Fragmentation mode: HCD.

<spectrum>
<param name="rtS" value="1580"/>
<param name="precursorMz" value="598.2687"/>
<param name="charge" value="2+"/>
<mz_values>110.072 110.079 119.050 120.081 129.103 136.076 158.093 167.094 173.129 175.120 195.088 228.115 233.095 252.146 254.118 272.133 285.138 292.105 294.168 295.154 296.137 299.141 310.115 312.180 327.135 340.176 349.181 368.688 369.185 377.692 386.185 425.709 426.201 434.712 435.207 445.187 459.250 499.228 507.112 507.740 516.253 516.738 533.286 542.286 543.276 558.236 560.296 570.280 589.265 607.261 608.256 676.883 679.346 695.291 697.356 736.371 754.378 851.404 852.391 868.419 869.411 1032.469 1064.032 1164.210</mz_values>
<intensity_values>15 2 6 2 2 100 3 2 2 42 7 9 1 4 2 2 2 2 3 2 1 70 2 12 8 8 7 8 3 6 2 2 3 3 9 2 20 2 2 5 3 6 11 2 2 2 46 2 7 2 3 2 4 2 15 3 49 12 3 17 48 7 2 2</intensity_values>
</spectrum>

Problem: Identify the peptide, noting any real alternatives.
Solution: YYN[Deamidated]GHTFHR [secure, 99%]

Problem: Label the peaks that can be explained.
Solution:
immonium H 110.072
immonium F 120.081
immonium Y 136.076
y1-NH3 158.093
int GH-CO 167.094
y1 175.120
int GH 195.088
int FH 285.138
y2-H2O 294.168
y2-NH3 295.154
int GHT 296.137
a2 299.141
b5-NH3++ 310.115
y2 312.180
b2 327.135
y5-H2O++ 340.176
y5++ 349.181
y6-H2O++ 368.688
y6++ 377.692
int HTF 386.185
y7-H2O++ 426.201
y7++ 435.207
y3 459.250
y8++ 516.738
y4-H2O 542.286
y4 560.296
parent-H2O++ 589.265
y5-H2O 679.346
y5 697.356
y6-H2O 736.371
y6 754.378
y7 869.411
y8 1032.469

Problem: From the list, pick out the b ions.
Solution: b2.